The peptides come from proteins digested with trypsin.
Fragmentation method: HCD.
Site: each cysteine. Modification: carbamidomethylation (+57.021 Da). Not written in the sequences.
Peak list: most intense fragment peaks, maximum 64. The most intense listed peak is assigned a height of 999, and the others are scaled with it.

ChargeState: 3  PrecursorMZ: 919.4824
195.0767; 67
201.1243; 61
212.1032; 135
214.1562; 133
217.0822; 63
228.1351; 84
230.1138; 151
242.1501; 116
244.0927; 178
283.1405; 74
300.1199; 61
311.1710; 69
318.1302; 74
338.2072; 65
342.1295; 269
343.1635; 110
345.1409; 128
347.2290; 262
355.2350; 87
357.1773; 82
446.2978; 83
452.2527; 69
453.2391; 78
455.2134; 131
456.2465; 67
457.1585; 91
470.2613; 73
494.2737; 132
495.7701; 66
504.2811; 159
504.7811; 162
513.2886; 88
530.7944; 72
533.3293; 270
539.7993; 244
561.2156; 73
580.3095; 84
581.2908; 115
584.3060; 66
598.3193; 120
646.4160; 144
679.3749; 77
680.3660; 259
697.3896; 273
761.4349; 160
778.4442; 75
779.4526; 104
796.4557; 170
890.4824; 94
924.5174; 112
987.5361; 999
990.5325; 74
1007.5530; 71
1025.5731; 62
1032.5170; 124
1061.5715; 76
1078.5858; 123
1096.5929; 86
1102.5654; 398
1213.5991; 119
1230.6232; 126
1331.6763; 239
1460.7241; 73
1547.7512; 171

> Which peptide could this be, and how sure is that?
1. QLIDQVVQTALSETQDPEDISVTVK | 99%

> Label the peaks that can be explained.
- int LS, 201.1243
- int QT-H2O, 212.1032
- a2, 214.1562
- int SE, 217.0822
- int QV, 228.1351
- int QT, 230.1138
- b2, 242.1501
- int DQ, 244.0927
- int SET-H2O, 300.1199
- int SET, 318.1302
- b3-NH3, 338.2072
- int DPE, 342.1295
- int DQV, 343.1635
- int TQD, 345.1409
- y3, 347.2290
- b3, 355.2350
- int IDQ, 357.1773
- y4, 446.2978
- b4-H2O, 452.2527
- b4-NH3, 453.2391
- int PEDI, 455.2134
- int IDQV, 456.2465
- int DPED, 457.1585
- b4, 470.2613
- y9++, 494.2737
- y5, 533.3293
- b5-H2O, 580.3095
- b5-NH3, 581.2908
- b5, 598.3193
- y6, 646.4160
- b6-H2O, 679.3749
- b6-NH3, 680.3660
- b6, 697.3896
- y7, 761.4349
- b7-H2O, 778.4442
- b7, 796.4557
- y8, 890.4824
- b8, 924.5174
- y9, 987.5361
- b9-H2O, 1007.5530
- b9, 1025.5731
- b10-H2O, 1078.5858
- b10, 1096.5929
- y10, 1102.5654
- y11-NH3, 1213.5991
- y11, 1230.6232
- y12, 1331.6763
- y13, 1460.7241
- y14, 1547.7512

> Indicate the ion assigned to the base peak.
Peak m/z 987.5361 -> y9: the last 9 residues (PEDISVTVK), charge 1+.